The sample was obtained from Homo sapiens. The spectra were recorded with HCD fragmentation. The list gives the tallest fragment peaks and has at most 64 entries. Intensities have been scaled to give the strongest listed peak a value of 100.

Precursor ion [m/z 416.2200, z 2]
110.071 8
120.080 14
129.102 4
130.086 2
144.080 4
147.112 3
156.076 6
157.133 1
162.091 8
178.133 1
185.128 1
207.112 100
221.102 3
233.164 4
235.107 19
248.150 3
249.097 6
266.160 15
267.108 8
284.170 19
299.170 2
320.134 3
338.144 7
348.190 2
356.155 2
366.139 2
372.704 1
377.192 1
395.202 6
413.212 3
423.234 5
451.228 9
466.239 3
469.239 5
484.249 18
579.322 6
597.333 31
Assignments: {"y1 +K": 147.112, "y2 +H": 284.170, "y3 +E": 413.212, "y4 +A": 484.249, "y5 +L": 597.333, "y5^2": 299.170, "y6^2 +F": 372.704, "b2 +SF": 235.107, "b3 +L": 348.190, "y1-H2O": 129.102, "y1-NH3": 130.086, "y2-H2O": 266.160, "y3-H2O": 395.202, "y4-H2O": 466.239, "y5-H2O": 579.322, "a2": 207.112, "internal LA-CO": 157.133, "internal LA": 185.128, "internal EH-H2O": 249.097, "internal EH": 267.108, "internal AEH-H2O": 320.134, "internal AEH": 338.144, "internal LAEH": 451.228, "immonium H": 110.071, "immonium F": 120.080}
Interpretation: SFLAEHK
Assignment confidence: almost certain, 99%
Alternatives: none
Mods: none; Formula: C38H58N10O11; Error: -3.9 ppm; Order not shown by the fragments: none